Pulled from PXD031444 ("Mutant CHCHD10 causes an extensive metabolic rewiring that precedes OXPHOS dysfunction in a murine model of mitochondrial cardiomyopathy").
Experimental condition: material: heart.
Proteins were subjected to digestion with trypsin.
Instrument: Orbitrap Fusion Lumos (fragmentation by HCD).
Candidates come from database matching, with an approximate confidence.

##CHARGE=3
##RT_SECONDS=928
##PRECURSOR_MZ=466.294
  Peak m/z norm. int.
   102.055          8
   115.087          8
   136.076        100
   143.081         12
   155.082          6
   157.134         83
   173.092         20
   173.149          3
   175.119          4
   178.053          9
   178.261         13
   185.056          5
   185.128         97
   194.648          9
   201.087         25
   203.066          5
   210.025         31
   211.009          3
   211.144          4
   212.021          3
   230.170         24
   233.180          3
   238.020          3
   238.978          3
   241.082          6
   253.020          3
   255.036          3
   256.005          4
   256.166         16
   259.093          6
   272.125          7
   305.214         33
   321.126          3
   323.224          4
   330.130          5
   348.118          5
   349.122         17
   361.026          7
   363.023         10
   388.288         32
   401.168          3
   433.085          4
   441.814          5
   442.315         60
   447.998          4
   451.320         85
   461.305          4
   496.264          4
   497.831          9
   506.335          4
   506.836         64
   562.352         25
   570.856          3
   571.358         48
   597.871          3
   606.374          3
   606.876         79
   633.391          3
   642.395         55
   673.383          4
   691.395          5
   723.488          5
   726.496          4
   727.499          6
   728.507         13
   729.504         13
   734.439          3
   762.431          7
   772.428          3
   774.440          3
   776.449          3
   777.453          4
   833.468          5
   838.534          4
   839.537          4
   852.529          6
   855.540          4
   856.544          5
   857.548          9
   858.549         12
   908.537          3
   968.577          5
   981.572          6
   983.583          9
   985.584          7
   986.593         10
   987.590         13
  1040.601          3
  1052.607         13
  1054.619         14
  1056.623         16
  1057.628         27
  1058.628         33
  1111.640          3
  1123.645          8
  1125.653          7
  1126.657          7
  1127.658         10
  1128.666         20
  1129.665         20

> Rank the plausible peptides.
IAAEEK[TMTpro]K[TMTpro]
Match confidence: firm
Lower-ranked matches: n/a

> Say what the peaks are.
imm(E) 102.055 | AA-CO internal 115.087 | AA internal 143.081 | a2+ 157.134 | AE-CO internal 173.092 | b2+ 185.128 | AE internal 201.087 | EE-H2O internal 241.082 | b3+ 256.166 | EE internal 259.093 | AAE internal 272.125 | tag ion 305.214 | AEE internal 330.130 | AAEE internal 401.168 | y2++ 442.315 | y1+ 451.320 | y3-H2O++ 497.831 | y3++ 506.836 | y4-H2O++ 562.352 | y4++ 571.358 | y5-H2O++ 597.871 | y5++ 606.876 | y6-H2O++ 633.391 | y6++ 642.395 | EEK[TMTpro]-H2O internal 673.383 | EEK[TMTpro] internal 691.395 | AEEK[TMTpro] internal 762.431